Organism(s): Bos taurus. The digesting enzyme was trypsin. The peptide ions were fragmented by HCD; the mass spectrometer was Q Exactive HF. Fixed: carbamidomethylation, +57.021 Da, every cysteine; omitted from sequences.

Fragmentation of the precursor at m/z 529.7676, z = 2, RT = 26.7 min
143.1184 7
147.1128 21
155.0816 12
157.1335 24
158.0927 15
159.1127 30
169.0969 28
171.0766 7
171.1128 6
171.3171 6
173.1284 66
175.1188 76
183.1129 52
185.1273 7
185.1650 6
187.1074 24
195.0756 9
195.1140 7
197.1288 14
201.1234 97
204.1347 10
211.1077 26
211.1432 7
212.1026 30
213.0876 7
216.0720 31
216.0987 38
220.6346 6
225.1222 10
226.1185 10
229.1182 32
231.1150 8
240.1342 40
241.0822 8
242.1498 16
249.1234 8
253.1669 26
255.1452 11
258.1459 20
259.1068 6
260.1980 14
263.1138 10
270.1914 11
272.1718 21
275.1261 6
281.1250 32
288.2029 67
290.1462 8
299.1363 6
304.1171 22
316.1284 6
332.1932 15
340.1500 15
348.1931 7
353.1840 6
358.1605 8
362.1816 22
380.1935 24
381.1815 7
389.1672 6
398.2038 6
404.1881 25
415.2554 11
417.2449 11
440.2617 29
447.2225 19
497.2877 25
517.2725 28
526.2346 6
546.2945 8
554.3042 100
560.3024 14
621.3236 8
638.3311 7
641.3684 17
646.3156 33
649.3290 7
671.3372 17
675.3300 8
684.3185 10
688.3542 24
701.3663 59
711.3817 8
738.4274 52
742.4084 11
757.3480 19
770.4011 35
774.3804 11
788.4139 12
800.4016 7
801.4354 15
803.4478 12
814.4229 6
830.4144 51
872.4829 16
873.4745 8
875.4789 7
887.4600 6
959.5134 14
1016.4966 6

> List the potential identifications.
EVEFGGPAPR (99%)

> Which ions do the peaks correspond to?
554.3042 (y6), 201.1234 (a2), 175.1188 (y1), 701.3663 (y7), 830.4144 (y8), 229.1182 (b2), 212.1026 (int GGP), 440.2617 (y4), 211.1077 (b2-H2O), 497.2877 (y5), 272.1718 (y2), 158.0927 (y1-NH3), 340.1500 (b3-H2O), 255.1452 (y2-NH3), 226.1185 (int GPA), 358.1605 (b3)
Probable co-eluting peptide: TNEKVELQELNDR [z=3] - 216.0987 (b2), 290.1462 (y2), 404.1881 (y3), 517.2725 (y4), 646.3156 (y5), 887.4600 (y7), 1016.4966 (y8)